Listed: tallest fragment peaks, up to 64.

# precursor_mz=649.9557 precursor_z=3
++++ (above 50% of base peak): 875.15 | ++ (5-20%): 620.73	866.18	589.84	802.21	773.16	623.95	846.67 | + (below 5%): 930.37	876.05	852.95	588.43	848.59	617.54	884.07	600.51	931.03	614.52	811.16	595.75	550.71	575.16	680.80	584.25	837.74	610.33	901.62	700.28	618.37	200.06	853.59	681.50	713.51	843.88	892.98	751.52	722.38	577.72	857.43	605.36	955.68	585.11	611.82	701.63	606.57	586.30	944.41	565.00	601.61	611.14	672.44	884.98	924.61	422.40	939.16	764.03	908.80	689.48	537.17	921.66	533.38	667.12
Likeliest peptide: AQGFTEDTIVFLPQTDK with a calcium ion in place of two protons (+37.947 Da); the site is not settled, fairly high
Protein: Prostaglandin-H2 D-isomerase (PTGDS, P41222) | Location: 169-185 | Taxon: Homo sapiens | Observed mass: 1946.845 Da
Explained peaks: 588.43 y5 | 848.59 y7 | 773.16 y13^2 | 846.67 y14^2 | 875.15 y15^2 | 550.71 b10^2 | 680.80 b12^2 | 866.18 y15-18^2

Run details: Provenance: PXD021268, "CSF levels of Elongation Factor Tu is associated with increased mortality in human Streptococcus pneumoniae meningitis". Origin (species): Homo sapiens. Sample conditions: material: cerebrospinal fluid; clinical group: pneumococcal meningitis; time: hospital admission, before antibiotics. Cleaved with trypsin. Measured on LTQ Orbitrap (CID). Fragment tolerance: 0.5 m/z.